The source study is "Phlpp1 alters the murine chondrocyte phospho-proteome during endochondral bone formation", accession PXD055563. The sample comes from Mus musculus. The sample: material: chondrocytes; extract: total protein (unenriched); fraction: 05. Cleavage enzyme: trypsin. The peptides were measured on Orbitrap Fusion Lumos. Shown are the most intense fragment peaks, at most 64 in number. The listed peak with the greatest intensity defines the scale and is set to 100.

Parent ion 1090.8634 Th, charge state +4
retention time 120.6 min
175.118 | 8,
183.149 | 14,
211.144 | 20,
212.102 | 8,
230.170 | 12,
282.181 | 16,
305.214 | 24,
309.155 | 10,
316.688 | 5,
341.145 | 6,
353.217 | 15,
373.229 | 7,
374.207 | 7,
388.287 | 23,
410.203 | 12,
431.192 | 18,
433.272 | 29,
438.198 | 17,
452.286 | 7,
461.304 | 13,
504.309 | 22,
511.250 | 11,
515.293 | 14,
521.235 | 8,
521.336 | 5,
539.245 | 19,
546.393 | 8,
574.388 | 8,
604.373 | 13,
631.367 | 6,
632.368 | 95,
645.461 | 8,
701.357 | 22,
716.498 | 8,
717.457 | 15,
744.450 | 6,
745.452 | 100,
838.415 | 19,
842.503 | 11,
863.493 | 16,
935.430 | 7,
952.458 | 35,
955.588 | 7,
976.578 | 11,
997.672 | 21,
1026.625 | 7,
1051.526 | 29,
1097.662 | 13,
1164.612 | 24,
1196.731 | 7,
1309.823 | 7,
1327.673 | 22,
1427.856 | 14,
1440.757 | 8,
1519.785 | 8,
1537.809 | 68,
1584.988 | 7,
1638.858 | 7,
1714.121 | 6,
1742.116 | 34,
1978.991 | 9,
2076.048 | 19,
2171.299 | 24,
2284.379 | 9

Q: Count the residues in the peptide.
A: Length: 35 residues.

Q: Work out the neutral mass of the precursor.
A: Using (m/z − 1.00728) × 4, the mass is 4359.424 Da.

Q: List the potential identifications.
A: [+304.2071]-QAQIPLAAVIK[+304.2071]PFADIPPNETPLYLVNHGESGPVR
Confidence: 99%

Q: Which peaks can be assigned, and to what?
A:
mz,ion
175.118,y1
183.149,int(IP-CO)
211.144,int(IP)
212.102,int(PN)
282.181,int(PLA)
305.214,whole tag
309.155,int(PPN)
341.145,int(PNE)
353.217,int(PLAA)
374.207,int(PLY)
431.192,int(PFAD)
433.272,b1
438.198,int(PPNE)
452.286,int(QIPL)
504.309,b2
515.293,y5
539.245,int(PPNET)
546.393,int(IK[+304.2071])
604.373,a3
632.368,b3
645.461,int(VIK[+304.2071])
701.357,y7
716.498,int(AVIK[+304.2071])
717.457,a4
745.452,b4
838.415,y8
842.503,b5
935.430,y9-NH3
952.458,y9
955.588,b6
1026.625,b7
1051.526,y10
1097.662,b8
1164.612,y11
1196.731,b9
1309.823,b10
1327.673,y12
1440.757,y13
1537.809,y14
1638.858,y15
1714.121,a11
1742.116,b11
1978.991,y18
2076.048,y19

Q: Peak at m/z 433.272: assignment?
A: m/z 433.272 = b1; the first residue (Q), charge 1+.

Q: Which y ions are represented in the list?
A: y1, y5, y7, y8, y9, y10, y11, y12, y13, y14, y15, y18 and y19.

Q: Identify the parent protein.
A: SEC24 homolog D, COPII coat complex component (Sec24d, Q6NXL1), residues 328 to 362.